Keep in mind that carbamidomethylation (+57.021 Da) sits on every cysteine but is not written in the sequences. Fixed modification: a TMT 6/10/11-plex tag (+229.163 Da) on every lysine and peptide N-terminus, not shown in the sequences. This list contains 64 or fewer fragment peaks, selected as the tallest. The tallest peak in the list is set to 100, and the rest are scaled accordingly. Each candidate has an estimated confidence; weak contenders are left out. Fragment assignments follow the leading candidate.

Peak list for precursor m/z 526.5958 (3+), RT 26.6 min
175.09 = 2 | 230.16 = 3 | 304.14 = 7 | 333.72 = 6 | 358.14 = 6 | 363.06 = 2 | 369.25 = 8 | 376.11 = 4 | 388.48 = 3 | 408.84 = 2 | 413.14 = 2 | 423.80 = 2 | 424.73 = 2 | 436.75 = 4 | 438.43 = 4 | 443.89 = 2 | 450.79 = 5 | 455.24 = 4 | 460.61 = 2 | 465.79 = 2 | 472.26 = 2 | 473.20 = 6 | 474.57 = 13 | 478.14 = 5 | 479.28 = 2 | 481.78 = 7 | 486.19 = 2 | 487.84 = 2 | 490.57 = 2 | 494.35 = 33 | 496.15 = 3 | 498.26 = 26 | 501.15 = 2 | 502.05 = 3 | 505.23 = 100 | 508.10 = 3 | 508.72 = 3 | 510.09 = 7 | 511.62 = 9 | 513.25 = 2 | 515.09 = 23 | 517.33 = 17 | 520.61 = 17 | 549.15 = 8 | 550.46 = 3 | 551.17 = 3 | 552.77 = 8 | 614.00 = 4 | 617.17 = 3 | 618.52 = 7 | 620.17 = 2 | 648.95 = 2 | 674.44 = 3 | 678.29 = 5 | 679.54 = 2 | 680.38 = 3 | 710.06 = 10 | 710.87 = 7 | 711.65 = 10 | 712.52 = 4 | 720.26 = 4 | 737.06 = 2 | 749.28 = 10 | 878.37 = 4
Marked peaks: 478.14 (y4) | 549.15 (y5 +A) | 678.29 (y6 +E) | 369.25 (b5²⁺) | 450.79 (b6²⁺ +Y) | 515.09 (b7²⁺ +E) | 505.23 (y9-H2O²⁺) | 520.61 (prec-H2O³⁺) | 479.28 (y4 13C)
Possible sequences:
1) AHIDAYEAN[Deamidated]STR - probable
Modified residues: deamidation on N9; Molecular formula: C64[13C]4H105N18[15N]O24; Calculated monoisotopic mass: 1576.7684 Da; Precursor mass error: -1.8 ppm; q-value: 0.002; Measured neutral mass: 1576.766 Da

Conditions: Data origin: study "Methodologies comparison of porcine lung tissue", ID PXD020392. The sample material stems from Sus scrofa domesticus. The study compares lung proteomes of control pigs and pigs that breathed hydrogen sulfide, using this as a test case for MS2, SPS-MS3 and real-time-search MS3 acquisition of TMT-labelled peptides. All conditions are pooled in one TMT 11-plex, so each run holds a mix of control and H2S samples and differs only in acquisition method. Conditions of this sample: material: lung tissue; tmt mix: control and hydrogen sulfide inhalation lung samples; fraction: fraction 4. Proteins were digested with trypsin. Instrument used: Orbitrap Fusion Lumos. Fragmentation used: CID. Fragments were measured at unit resolution, so match them within 0.5 m/z.